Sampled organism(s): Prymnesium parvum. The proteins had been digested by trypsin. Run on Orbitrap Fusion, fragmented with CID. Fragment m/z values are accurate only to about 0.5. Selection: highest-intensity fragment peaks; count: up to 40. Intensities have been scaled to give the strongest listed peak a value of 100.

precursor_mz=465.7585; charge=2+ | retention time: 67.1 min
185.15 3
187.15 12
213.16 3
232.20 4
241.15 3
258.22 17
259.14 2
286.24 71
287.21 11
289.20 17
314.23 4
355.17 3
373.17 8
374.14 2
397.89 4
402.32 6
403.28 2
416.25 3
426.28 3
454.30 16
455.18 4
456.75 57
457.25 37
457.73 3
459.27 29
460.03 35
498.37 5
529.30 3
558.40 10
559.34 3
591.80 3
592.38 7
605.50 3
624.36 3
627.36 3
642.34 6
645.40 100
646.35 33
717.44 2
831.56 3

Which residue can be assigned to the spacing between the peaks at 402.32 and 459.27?
Subtraction gives 56.95, which matches the residue mass of glycine (G) (57.02).

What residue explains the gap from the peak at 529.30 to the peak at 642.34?
The gap equals 113.04 and corresponds to leucine or isoleucine (L/I), which has a residue mass of 113.08.

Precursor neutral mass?
The calculation (m/z − 1.00728) × 2 returns 929.502 Da.

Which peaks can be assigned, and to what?
y2+	232.20
a2+	258.22
b2+	286.24
y3+	289.20
b3-H2O+	355.17
b3+	373.17
b3+ M+1	374.14
y4+	402.32
y4+ M+1	403.28
y8++	416.25
b4-H2O+	454.30
b4-H2O+ M+1	455.18
parent-H2O++	456.75
y5+	459.27
b5+	529.30
y6+	558.40
y6+ M+1	559.34
b6-H2O+	624.36
y7-H2O+	627.36
b6+	642.34
y7+	645.40
y7+ M+1	646.35
y8+	831.56

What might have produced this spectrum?
- VWSVGIGGR, probability 0.99